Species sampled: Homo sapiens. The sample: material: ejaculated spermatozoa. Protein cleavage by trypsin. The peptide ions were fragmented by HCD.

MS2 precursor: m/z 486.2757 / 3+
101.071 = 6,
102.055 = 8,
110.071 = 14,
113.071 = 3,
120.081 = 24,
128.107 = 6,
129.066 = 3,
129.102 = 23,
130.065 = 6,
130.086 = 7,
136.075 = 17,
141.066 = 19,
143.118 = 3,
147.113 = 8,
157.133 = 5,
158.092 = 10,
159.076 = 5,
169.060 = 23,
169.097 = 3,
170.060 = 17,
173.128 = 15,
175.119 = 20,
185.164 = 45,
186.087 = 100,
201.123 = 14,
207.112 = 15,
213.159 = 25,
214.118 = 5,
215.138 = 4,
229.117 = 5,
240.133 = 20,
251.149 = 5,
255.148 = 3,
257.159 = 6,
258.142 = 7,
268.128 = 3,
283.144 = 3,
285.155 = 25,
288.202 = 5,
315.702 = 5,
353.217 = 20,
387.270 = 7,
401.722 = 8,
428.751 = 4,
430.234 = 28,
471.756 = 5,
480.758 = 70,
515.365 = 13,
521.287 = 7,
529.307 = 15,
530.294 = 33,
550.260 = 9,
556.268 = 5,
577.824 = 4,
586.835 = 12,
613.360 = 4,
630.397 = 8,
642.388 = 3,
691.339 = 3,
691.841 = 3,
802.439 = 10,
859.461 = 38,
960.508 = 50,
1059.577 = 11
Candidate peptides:
* ANVIVTGGDDKVIR [99%]
PTMs: none
Elemental formula: C62H109N19O21
Calculated mass: 1455.8045 Da
Precursor mass error: +0.5 ppm
Matched intensity: 73%
From protein: WD repeat-containing protein 64 (WDR64, B1ANS9)
Position in protein: 335-348
Taxon: Homo sapiens
Measured neutral mass: 1455.805 Da
Order taken from the database: A1-N2, G8-D9
Peaks accounted for: 175.119 y1 | 288.202 y2 | 387.270 y3 | 515.365 y4 | 630.397 y5 | 315.702 y5²⁺ | 802.439 y7 | 401.722 y7²⁺ | 859.461 y8 | 430.234 y8²⁺ | 960.508 y9 | 480.758 y9²⁺ | 1059.577 y10 | 530.294 y10²⁺ | 586.835 y11²⁺ | 186.087 b2 | 285.155 b3 | 613.360 y5-NH3 | 471.756 y9-H2O²⁺ | 521.287 y10-H2O²⁺ | 577.824 y11-H2O²⁺ | 169.060 b2-NH3 | 268.128 b3-NH3 | 158.092 a2 | 257.159 a3 | 141.066 int. TG-H2O | 159.076 int. TG | 173.128 int. VT-CO | 185.164 int. VI-CO | 201.123 int. VT | 213.159 int. VI | 214.118 int. NV | 240.133 int. VTG-H2O | 258.142 int. VTG